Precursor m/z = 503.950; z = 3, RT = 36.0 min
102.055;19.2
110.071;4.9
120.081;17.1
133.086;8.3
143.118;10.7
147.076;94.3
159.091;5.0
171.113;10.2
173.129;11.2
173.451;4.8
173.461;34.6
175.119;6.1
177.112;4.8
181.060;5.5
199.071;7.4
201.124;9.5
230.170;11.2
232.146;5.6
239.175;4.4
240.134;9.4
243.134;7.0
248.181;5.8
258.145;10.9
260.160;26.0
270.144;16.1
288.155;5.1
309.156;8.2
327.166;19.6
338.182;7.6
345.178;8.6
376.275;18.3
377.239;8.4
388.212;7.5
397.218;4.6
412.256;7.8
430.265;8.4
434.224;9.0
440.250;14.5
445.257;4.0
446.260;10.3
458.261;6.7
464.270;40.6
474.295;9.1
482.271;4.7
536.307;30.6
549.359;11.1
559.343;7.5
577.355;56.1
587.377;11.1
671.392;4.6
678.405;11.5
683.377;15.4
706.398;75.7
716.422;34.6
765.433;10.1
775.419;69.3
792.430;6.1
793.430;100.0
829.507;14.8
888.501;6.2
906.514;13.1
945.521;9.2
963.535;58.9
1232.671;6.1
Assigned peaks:
102.055 E immonium
120.081 F immonium
143.118 int(LG-CO)
147.076 y1
171.113 int(LG)
173.129 int(SL-CO)
201.124 int(SL)
230.170 tag ion
240.134 int(SLG-H2O)
243.134 y2-NH3
258.145 int(SLG)
260.160 y2
270.144 int(ISS-H2O)
288.155 int(ISS)
345.178 int(GISS)
377.239 b1
434.224 y4
446.260 b2-H2O
464.270 b2
549.359 a3
559.343 b3-H2O
577.355 b3
678.405 a4
706.398 b4
765.433 a5
775.419 b5-H2O
793.430 b5
888.501 b6-H2O
906.514 b6
945.521 b7-H2O
963.535 b7
1232.671 b10-H2O
Possible peptides:
1. (tmt)-FSLESLGISSLQ (prob. 0.99)
Share of listed intensity explained: 70%
Backbone bonds with an ion: 10 of 11
Protein: Protein-glutamine gamma-glutamyltransferase 4 (TGM4, P49221)
Cleavage: one end was not made by the enzyme
Residues the ladder does not order: none

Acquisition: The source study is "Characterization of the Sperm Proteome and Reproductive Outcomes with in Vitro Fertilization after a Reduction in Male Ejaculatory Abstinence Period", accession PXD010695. organism=Homo sapiens. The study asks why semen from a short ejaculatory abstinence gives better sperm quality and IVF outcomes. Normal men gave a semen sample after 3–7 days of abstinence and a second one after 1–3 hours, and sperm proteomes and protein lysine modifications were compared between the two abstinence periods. Sperm proteins digested with trypsin; label-free LC-MS/MS proteomics and analysis of lysine modifications (trimethyl, butyryl, propionyl, malonyl). Sample conditions: material: sperm from semen; clinical group: normal. Proteins were cut into peptides with trypsin. These are HCD spectra acquired on Orbitrap Fusion.